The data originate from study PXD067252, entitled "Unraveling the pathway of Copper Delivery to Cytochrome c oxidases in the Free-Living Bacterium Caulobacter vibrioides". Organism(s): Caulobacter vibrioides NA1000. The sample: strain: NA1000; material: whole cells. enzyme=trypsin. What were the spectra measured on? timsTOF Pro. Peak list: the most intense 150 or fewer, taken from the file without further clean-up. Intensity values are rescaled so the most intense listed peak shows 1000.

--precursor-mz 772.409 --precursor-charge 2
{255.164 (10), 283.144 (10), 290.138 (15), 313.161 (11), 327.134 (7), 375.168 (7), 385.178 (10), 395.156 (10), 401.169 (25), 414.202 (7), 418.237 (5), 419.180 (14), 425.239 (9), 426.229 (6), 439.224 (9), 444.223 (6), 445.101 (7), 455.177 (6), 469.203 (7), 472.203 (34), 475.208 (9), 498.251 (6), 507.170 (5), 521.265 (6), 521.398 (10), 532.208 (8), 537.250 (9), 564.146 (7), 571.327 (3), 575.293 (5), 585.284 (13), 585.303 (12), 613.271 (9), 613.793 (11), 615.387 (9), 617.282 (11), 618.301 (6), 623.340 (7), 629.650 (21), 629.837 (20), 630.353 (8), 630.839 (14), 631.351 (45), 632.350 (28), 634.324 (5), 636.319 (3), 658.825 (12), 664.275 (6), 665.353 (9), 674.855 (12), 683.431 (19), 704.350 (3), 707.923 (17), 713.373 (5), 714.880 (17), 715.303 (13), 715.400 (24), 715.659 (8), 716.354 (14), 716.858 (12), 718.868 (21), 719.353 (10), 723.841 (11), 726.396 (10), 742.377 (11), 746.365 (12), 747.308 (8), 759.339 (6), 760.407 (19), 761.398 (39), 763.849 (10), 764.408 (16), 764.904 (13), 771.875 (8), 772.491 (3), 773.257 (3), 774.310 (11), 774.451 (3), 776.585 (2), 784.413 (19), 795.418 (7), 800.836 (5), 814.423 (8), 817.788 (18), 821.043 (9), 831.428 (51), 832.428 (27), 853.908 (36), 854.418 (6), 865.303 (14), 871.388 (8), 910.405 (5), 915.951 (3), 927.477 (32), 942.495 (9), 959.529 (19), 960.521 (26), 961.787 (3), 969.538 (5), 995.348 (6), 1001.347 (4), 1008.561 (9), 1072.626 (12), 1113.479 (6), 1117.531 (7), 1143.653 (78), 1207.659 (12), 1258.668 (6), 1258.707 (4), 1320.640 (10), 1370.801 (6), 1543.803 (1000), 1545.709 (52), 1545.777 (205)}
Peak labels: y6 at 631.351 | y7 at 760.407 | y8 at 831.428 | y9 at 959.529 | y10 at 1072.626 | y11 at 1143.653 | y12 at 1258.668 | y12²⁺ at 629.837 | y13²⁺ at 665.353 | y14²⁺ at 714.880 | b4 at 401.169 | b5 at 472.203 | b6 at 585.284 | b7 at 713.373 | b8 at 784.413 | y7-H2O at 742.377 | y9-NH3 at 942.495 | parent at 1543.803 | y6 M+1 at 632.350 | y8 M+1 at 832.428
Putative peptide: DVADAIKAEGGKVDR, 99%
Modifications: none
Molecular formula: C64H110N20O24
Theoretical neutral mass: 1542.8002 Da
Matched intensity: 55%
Cleavages seen: 9 of 14
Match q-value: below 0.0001
Protein's organism: Caulobacter vibrioides
Observed mass: 1542.803 Da
Order not shown by the fragments: G10-R15